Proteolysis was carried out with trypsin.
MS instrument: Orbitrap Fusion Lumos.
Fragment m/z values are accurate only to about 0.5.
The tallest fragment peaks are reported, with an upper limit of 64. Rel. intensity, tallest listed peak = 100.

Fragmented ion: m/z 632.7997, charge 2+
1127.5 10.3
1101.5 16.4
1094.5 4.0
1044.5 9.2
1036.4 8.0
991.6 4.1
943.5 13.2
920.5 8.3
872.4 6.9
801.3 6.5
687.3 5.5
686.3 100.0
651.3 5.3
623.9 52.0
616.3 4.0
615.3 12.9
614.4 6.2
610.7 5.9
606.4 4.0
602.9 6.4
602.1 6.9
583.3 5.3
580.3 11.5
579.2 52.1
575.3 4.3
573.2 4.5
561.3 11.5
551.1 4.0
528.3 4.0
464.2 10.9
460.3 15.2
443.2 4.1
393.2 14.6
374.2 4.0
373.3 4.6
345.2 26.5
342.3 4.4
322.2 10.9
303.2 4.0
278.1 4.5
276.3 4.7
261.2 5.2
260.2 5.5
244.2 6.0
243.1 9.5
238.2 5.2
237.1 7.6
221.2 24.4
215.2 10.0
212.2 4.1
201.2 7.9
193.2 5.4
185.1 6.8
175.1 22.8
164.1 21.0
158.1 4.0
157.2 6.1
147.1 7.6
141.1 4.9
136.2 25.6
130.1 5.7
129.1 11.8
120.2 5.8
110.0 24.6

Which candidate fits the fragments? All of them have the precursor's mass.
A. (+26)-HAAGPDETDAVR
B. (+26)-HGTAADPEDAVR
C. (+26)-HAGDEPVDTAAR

B, (+26)-HGTAADPEDAVR. Match counts for b and y ions: 10 for A, 18 for B and 4 for C.

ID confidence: 0.85
Fragment matches:
686.3: y6+
579.2: b6+
623.9: prec-H2O++
345.2: y3+
136.2: a1+
110.0: Imm-H
221.2: b2+
175.1: y1+
164.1: b1+
1101.5: y11+
460.3: y4+
393.2: b4+
943.5: y9+
561.3: b6-H2O+
580.3: b6+ 13C
322.2: b3+
464.2: b5+
1044.5: y10+
920.5: b9+
872.4: y8+
801.3: y7+
157.2: y1-H2O+
687.3: y6+ 13C
193.2: a2+
443.2: y4-NH3+